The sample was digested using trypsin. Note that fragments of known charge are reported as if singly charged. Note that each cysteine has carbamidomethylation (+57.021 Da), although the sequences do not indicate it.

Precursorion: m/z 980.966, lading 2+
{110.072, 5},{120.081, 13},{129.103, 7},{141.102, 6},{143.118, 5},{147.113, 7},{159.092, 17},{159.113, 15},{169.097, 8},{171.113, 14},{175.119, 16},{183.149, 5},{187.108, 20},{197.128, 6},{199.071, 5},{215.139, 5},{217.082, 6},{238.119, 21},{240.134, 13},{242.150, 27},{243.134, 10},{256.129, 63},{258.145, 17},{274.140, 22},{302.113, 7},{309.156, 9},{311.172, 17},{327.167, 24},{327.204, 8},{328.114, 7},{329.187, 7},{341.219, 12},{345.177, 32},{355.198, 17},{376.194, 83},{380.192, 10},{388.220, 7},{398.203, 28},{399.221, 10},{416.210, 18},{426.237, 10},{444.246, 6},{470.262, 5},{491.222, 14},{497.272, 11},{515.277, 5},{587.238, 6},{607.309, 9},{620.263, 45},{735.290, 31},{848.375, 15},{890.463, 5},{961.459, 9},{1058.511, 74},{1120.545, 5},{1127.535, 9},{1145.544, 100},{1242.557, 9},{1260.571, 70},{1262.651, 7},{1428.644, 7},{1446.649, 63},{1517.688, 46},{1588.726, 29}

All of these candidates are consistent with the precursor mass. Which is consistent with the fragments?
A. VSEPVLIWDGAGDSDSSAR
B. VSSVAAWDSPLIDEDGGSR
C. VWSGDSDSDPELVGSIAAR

(B)
Tally of matched b and y ions: 2 for A, 16 for B and 2 for C.

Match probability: 99%
Peak identities: y11 at 1145.544 | y4 at 376.194 | y10 at 1058.511 | y12 at 1260.571 | b3-18 at 256.129 | y13 at 1446.649 | y14 at 1517.688 | y6 at 620.263 | internal SSVA at 345.177 | y7 at 735.290 | y15 at 1588.726 | internal VAA at 242.150 | b3 at 274.140 | b2 at 187.108 | immonium W at 159.092 | b4-18 at 355.198 | internal SVA at 258.145 | y1 at 175.119 | y8 at 848.375 | a2 at 159.113 | y5 at 491.222 | internal VA at 171.113 | internal SVA-18 at 240.134 | b6-18 at 497.272 | b5-18 at 426.237 | y11-18 at 1127.535 | y12-18 at 1242.557 | y9 at 961.459 | b2-18 at 169.097 | y13-18 at 1428.644 | internal WD at 302.113 | b5 at 444.246 | internal VA-28 at 143.118